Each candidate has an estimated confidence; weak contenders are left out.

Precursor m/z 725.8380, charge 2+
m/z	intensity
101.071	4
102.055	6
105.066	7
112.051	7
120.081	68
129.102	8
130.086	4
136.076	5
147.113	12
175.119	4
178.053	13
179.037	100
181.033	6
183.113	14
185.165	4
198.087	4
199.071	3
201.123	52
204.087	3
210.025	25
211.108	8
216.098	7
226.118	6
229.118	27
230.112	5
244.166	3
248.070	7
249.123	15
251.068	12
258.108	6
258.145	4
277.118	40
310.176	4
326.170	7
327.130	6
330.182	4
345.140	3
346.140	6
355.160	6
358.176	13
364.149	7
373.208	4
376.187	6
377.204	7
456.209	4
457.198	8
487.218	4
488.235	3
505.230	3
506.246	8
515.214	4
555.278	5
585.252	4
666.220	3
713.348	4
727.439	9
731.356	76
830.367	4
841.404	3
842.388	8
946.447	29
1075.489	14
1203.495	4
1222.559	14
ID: EVFESQPQETEK
Match probability: 0.99
Mods: none
Theoretical neutral mass: 1449.6624 Da
Precursor mass error: -0.6 ppm
Explained intensity: 65%
Cleavages seen: 7 of 11
Protein: Uncharacterized protein (PLOB_00002205, A0ABN8Q518)
Species: Porites lobata
Measured neutral mass: 1449.661 Da
Order not fixed by the main ion series: E1-V2, S5-Q6, P7-Q8, T10-E11
Fragment assignments: {"101.071": "immonium Q", "102.055": "a1", "120.081": "immonium F", "129.102": "y1-H2O", "130.086": "y1-NH3", "147.113": "y1", "198.087": "int(SQ-H2O)", "201.123": "a2", "211.108": "b2-H2O", "216.098": "int(SQ)", "226.118": "int(QP)", "229.118": "b2", "230.112": "int(QE-CO)", "249.123": "int(FE-CO)", "258.108": "int(QE)", "258.145": "y2-H2O", "277.118": "int(FE)", "327.130": "int(ESQ-H2O)", "345.140": "int(ESQ)", "346.140": "int(FES-H2O)", "355.160": "int(PQE)", "358.176": "b3-H2O", "364.149": "int(FES)", "376.187": "b3", "377.204": "y3", "456.209": "int(PQET)", "487.218": "b4-H2O", "488.235": "y4-H2O", "505.230": "b4", "506.246": "y4", "585.252": "int(PQETE)", "713.348": "y6-H2O", "731.356": "y6", "841.404": "y7-H2O", "842.388": "y7-NH3", "946.447": "y8", "1075.489": "y9", "1222.559": "y10"}

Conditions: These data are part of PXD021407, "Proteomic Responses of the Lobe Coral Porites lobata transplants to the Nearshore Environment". The analysed material came from Porites lobata. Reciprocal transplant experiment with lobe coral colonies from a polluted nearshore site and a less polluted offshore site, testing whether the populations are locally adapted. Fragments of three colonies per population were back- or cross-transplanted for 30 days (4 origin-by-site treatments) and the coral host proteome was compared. Sample conditions: material: coral fragment; extract: host S9 post-mitochondrial protein fraction, tryptic digest. Proteins were digested with trypsin. The measurements used Q Exactive as the mass spectrometer and HCD for fragmentation.